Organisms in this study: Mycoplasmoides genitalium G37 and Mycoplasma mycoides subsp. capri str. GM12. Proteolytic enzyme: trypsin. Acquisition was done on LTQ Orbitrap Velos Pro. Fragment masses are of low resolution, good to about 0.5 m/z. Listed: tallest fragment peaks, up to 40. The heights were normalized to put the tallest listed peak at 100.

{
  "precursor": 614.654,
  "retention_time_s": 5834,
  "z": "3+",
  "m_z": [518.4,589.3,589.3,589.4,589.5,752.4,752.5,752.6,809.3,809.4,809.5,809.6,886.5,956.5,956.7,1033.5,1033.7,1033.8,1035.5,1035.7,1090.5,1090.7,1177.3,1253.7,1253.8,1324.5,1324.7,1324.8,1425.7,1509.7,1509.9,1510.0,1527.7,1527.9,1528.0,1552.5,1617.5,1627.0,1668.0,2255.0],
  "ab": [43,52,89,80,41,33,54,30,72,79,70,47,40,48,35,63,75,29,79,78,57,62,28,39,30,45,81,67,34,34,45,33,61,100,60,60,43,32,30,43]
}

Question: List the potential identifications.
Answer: SKVPLTEMFGYATELR
Conf.: near certain, 99%

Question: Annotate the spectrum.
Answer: [(518.4, "y4"), (589.3, "y5"), (752.5, "y6"), (809.4, "y7"), (956.5, "y8"), (1527.9, "y13"), (1627.0, "y14"), (886.5, "b8"), (1033.7, "b9"), (1090.7, "b10"), (1253.7, "b11"), (1324.7, "b12"), (1425.7, "b13"), (1668.0, "b15")]